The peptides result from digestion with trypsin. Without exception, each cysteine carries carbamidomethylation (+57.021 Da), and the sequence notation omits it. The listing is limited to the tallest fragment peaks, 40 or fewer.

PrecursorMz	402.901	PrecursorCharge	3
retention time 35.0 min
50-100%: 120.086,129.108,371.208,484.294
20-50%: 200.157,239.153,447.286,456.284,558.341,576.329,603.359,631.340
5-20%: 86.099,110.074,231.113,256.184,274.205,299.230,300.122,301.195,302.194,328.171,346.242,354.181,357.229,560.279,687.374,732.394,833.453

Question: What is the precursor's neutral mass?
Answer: A neutral mass of 1205.681 Da follows from (m/z − 1.00728) × 3.

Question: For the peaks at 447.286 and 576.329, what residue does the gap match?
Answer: The difference is 129.043, which corresponds to glutamate (E), residue mass 129.043.

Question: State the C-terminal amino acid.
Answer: K = lysine.

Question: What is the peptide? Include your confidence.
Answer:
1. VRDLFETAKK (very high)

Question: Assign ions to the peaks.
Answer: 86.099 -> immonium L/I, 239.153 -> b2-NH3, 346.242 -> y3, 354.181 -> b3-NH3, 371.208 -> b3, 447.286 -> y4, 484.294 -> b4, 576.329 -> y5, 603.359 -> a5, 631.340 -> b5

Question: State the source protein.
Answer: ATP-dependent zinc metalloprotease FtsH (ftsH, P71408, Helicobacter pylori), residues 251 to 260.

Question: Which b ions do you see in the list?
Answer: b3, b4 and b5.